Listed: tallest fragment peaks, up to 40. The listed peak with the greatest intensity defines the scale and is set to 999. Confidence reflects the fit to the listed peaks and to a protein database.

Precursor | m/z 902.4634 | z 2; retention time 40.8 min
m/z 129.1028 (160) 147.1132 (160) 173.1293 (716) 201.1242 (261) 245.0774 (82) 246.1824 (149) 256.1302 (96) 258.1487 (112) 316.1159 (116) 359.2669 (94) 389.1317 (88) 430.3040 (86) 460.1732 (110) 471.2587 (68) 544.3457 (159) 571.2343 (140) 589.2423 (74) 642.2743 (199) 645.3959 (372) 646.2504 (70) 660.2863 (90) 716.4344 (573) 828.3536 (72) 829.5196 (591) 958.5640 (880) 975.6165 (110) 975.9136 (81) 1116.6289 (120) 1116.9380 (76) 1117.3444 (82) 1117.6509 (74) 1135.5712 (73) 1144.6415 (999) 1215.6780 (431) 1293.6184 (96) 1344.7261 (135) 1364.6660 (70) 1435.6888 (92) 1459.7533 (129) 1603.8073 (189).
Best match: SIGSDEAWELATNALVK
Probability correct: 99%
Runners-up: none
Chemical formula: C79H126N20O28
Theoretical neutral mass: 1802.9050 Da
Intensity explained: 85%
Backbone bonds with an ion: 15 of 16
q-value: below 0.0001
Protein match: Threonine--tRNA ligase (thrS, Q728R5)
Residues: 425-441
Order taken from the database: S1-I2
Assigned peaks: 129.1028 = y1-H2O | 147.1132 = y1 | 173.1293 = a2 | 201.1242 = b2 | 245.0774 = int. DE | 246.1824 = y2 | 258.1487 = b3 | 316.1159 = int. DEA | 359.2669 = y3 | 389.1317 = int. GSDE | 430.3040 = y4 | 544.3457 = y5 | 571.2343 = b6-H2O | 589.2423 = b6 | 642.2743 = b7-H2O | 645.3959 = y6 | 660.2863 = b7 | 716.4344 = y7 | 828.3536 = b8-H2O | 829.5196 = y8 | 958.5640 = y9 | 1144.6415 = y10 | 1215.6780 = y11 | 1344.7261 = y12 | 1459.7533 = y13 | 1603.8073 = y15

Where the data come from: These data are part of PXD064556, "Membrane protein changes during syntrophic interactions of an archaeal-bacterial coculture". Species listed for the study: Nitratidesulfovibrio vulgaris str. Hildenborough and Methanococcus maripaludis S2. Experimental condition: material: whole cells; medium: CCMA medium, anaerobic, 37 °C; time: stationary phase. Digestion of the proteins employed trypsin. The mass spectrometer used was Orbitrap Exploris 480, with HCD as the fragmentation method.